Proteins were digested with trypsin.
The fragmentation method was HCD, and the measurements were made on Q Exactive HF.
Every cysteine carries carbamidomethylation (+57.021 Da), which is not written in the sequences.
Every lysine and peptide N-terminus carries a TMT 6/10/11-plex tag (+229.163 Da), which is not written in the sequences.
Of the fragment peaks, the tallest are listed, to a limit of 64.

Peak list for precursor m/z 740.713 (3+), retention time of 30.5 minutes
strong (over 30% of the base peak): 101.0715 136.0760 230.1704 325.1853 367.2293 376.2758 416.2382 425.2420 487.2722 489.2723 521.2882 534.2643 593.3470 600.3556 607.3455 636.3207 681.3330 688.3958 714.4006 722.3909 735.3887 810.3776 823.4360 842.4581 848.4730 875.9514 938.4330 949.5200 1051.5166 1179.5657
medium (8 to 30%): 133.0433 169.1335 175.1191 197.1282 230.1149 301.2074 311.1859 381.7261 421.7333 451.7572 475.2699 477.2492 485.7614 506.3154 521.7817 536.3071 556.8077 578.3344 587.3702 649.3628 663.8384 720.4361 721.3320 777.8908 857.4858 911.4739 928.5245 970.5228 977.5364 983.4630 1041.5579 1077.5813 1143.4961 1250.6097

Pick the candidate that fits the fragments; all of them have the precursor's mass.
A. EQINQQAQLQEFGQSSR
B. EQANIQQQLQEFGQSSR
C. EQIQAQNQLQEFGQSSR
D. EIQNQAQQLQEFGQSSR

Selected: A, EQINQQAQLQEFGQSSR. Matched ions (b and y): 14 for A, 10 for B, 11 for C and 12 for D.

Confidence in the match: 0.99
Assigned peaks: 101.0715 -> immonium Q, 175.1191 -> y1, 230.1704 -> cleaved tag, 487.2722 -> b2, 534.2643 -> y5, 600.3556 -> b3, 681.3330 -> y6, 714.4006 -> b4, 810.3776 -> y7, 842.4581 -> b5, 938.4330 -> y8, 970.5228 -> b6, 1041.5579 -> b7, 1051.5166 -> y9, 1179.5657 -> y10, 1250.6097 -> y11